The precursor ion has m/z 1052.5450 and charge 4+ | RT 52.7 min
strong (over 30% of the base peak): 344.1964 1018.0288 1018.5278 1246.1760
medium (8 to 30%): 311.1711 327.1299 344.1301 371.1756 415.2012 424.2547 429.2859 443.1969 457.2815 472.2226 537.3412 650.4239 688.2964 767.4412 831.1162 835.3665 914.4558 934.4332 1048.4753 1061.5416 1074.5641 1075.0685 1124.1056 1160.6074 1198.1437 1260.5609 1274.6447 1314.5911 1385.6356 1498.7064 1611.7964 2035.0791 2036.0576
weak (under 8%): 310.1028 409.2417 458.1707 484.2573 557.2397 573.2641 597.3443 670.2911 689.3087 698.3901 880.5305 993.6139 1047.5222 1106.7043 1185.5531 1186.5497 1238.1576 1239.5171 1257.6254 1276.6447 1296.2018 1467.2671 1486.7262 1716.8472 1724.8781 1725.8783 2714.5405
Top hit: ILPC[+57.0215]LTSEFVNPDMVPFVLPNVLLIAEEC[+57.0215]TKEEYVK - confident, 99%
Modified residues: carbamidomethylation on C4 and carbamidomethylation on C29
Calculated mass: 4206.1343 Da
Share of listed intensity explained: 79%
Protein: SCY1-like protein 2 (SCYL2, Q6P3W7)
Protein positions: 372-407
Protein's organism: Homo sapiens
Ions assigned:
y3 409.24
y9 1185.55
y10 1314.59
y11 1385.64
y12 1498.71
y13 1611.80
y14 1724.88
y17 2035.08
y17++ 1018.03
y18++ 1074.56
y19++ 1124.11
y21++ 1246.18
y21+++ 831.12
y25++ 1467.27
b4 484.26
b5 597.34
b6 698.39
b8 914.46
b9 1061.54
b10 1160.61
b11 1274.64
b13 1486.73
b15 1716.85
b11-NH3 1257.63
internal VNP 311.17
internal NPD 327.13
internal PDM 344.13
internal VPF 344.20
internal LPC[+57.0215] 371.18
internal VLPN 424.25
internal PDMV 443.20
internal PFVL 457.28
internal NPDM 458.17
internal PC[+57.0215]LT 472.22
internal PNVLL 537.34
internal PNVLLI 650.42
internal PC[+57.0215]LTSE 688.30
y17++ isotope 1018.53
y18++ isotope 1075.07
y14 isotope 1725.88

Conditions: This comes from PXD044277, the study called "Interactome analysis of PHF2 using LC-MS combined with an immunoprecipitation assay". Organism: Homo sapiens. Experimental condition: strain: HepG2; material: cells; genotype: overexpression of Flag/SBP-tagged PHF2; extract: anti-Flag affinity pull-down; treatment: bait: Flag/SBP-PHF2. Proteins were digested with trypsin. Instrument: Q Exactive (fragmentation by HCD).